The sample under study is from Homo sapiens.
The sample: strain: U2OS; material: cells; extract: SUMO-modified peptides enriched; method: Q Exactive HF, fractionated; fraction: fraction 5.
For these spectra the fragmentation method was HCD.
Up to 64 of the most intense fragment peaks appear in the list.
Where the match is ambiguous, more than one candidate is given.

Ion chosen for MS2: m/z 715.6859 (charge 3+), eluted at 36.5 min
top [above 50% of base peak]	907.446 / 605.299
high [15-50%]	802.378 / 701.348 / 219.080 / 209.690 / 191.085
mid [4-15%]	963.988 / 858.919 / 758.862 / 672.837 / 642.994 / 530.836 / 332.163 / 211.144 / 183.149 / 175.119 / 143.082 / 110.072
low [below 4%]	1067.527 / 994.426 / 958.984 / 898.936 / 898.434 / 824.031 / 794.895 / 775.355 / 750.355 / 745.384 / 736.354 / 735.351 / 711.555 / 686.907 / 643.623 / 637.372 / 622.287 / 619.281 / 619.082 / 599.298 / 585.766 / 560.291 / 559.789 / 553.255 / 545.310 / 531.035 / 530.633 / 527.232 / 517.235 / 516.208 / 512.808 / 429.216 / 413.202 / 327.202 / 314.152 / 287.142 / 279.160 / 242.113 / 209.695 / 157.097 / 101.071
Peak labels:
| m/z | ion |
|---|---|
| 101.071 | immonium Q |
| 175.119 | y1+ |
| 183.149 | internal-LP-CO |
| 191.085 | a2+ |
| 211.144 | internal-LP |
| 219.080 | b2+ |
| 314.152 | b3-H2O+ |
| 332.163 | b3+ |
| 413.202 | internal-PLSD |
| 429.216 | b4+ |
| 559.789 | y10++ |
| 560.291 | y10++ isotope |
| 605.299 | y17+++ |
| 642.994 | y18+++ |
| 672.837 | y12++ |
| 701.348 | y13++ |
| 750.355 | y14-NH3++ |
| 758.862 | y14++ |
| 802.378 | y15++ |
| 858.919 | y16++ |
| 898.434 | b9+ |
| 898.936 | y17-NH3++ |
| 907.446 | y17++ |
| 963.988 | y18++ |
Proposed peptide: SMLPLSDGPEGSSSRPQMIR, 99%
Modified residues: none
Precursor error: +0.2 ppm
Bond coverage: 10 of 19
From protein: ZZ-type zinc finger-containing protein 3 (ZZZ3, Q8IYH5)
Taxon: Homo sapiens
Observed mass: 2144.036 Da